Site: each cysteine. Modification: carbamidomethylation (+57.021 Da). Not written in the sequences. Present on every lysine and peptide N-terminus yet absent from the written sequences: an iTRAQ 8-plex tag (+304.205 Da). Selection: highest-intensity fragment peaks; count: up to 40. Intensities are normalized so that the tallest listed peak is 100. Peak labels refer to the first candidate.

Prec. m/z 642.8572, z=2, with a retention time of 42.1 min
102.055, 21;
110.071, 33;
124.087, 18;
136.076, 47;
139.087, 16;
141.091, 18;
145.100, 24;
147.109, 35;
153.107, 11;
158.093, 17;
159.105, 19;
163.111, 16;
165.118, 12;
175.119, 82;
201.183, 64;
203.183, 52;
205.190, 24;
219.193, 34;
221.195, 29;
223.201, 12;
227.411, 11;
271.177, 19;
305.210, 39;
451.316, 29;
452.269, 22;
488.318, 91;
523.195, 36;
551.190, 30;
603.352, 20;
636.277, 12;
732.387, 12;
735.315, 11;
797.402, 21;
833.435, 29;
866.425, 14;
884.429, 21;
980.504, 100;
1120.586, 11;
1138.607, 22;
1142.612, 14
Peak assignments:
ion	m/z
imm. E	102.055
y1-NH3	158.093
y1	175.119
y2-NH3	271.177
intact tag	305.210
y4	488.318
y5	603.352
y6	732.387
b4	797.402
y7	833.435
b5-H2O	866.425
b5	884.429
Interpretation: FTEDSLLR
Conf.: confident, 99%
Calculated monoisotopic mass: 1283.7028 Da
Bonds covered: 6 of 7
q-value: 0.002
Precursor neutral mass: 1283.700 Da

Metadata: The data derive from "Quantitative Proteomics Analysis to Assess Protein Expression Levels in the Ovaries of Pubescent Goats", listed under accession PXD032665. The sample was obtained from Capra hircus. Recorded for this sample: strain: Anhui white goat; material: ovary; itraq mix: prepubertal and pubertal ovaries. Digestion protease: trypsin. Acquired on Q Exactive HF.